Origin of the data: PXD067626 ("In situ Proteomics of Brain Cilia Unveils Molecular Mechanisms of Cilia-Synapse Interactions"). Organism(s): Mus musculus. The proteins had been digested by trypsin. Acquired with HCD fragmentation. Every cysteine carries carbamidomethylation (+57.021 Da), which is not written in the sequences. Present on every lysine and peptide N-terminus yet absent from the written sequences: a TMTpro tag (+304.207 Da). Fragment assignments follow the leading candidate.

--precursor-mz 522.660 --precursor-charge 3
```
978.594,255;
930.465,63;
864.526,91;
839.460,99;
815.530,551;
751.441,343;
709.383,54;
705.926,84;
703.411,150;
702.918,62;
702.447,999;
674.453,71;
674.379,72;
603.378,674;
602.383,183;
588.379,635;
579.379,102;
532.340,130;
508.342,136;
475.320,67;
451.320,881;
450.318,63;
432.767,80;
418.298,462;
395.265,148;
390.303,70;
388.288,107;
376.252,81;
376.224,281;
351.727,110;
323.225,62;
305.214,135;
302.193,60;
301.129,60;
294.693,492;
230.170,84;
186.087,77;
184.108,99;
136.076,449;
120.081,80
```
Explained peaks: Y immonium 136.076 | y2 2+ 294.693 | int. YH 301.129 | whole tag 305.214 | y3 2+ 376.224 | b1 376.252 | y4 2+ 432.767 | y1 451.320 | b2 475.320 | b3 532.340 | y2 588.379 | b4 603.378 | a5 674.453 | b5 702.447 | y3 751.441 | b6 815.530 | y4 864.526 | b7 978.594
Possible peptides:
  AVGAVIYHK (near certain, 99%)
PTMs: only the fixed ones | Bond coverage: 8 of 8 | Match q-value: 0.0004 | Species: Mus musculus | Observed mass: 1564.958 Da | Order not fixed by the main ion series: none